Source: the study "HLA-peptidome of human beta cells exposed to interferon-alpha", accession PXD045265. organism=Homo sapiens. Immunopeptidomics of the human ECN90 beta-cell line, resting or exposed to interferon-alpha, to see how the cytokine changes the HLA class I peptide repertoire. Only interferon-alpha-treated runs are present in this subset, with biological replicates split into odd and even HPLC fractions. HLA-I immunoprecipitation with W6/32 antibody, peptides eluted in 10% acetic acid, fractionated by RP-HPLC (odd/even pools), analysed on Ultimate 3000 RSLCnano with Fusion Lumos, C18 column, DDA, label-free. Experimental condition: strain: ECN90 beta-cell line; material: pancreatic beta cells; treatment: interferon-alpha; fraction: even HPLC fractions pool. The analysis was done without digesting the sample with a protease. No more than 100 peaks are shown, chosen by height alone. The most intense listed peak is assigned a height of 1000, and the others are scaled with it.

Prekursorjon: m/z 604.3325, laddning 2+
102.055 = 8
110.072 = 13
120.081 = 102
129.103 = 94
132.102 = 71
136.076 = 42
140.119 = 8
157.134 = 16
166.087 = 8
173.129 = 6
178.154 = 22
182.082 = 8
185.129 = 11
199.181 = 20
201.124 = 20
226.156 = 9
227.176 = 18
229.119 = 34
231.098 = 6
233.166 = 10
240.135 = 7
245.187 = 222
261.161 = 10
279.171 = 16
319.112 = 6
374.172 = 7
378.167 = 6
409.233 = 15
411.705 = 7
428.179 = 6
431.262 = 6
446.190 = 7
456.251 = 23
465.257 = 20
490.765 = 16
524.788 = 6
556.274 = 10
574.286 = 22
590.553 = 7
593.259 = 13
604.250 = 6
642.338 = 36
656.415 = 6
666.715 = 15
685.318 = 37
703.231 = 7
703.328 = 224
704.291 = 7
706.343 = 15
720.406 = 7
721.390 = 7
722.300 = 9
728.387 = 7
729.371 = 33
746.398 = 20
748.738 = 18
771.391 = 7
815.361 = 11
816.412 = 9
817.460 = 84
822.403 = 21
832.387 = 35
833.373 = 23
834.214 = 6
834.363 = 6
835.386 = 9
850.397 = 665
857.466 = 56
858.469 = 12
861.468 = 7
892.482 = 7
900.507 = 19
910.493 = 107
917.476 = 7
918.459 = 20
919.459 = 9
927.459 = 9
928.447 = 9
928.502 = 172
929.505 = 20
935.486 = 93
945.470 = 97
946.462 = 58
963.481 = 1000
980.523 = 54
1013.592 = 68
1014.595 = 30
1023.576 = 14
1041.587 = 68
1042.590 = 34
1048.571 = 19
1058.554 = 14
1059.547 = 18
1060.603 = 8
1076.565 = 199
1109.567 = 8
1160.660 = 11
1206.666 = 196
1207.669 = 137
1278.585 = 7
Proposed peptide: KETNTEFILL
Certainty: confident
Elemental formula: C55H90N12O18
Monoisotopic mass: 1206.6496 Da
Precursor mass error: +0.7 ppm
Share of listed intensity explained: 62%
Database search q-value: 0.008
Source protein: Ubiquitin-conjugating enzyme E2Q-like protein 1 (UBE2QL1, A1L167)
Residues: 45-54
Protein's organism: Homo sapiens
Observed mass: 1206.650 Da
What each peak is: immonium E = 102.06, immonium F = 120.08, y1+ = 132.10, y2-H2O+ = 227.18, int ET = 231.10, int FI-CO = 233.17, b2-H2O+ = 240.14, y2+ = 245.19, int FI = 261.16, int TEF = 378.17, int ETNT = 446.19, b5-H2O+ = 556.27, b5+ = 574.29, b6-H2O+ = 685.32, b6+ = 703.33, a7+ = 822.40, b7-H2O+ = 832.39, b7-NH3+ = 833.37, b7+ = 850.40, a8+ = 935.49, b8-H2O+ = 945.47, b8-NH3+ = 946.46, b8+ = 963.48, a9+ = 1048.57, b9-H2O+ = 1058.55, b9-NH3+ = 1059.55, b9+ = 1076.57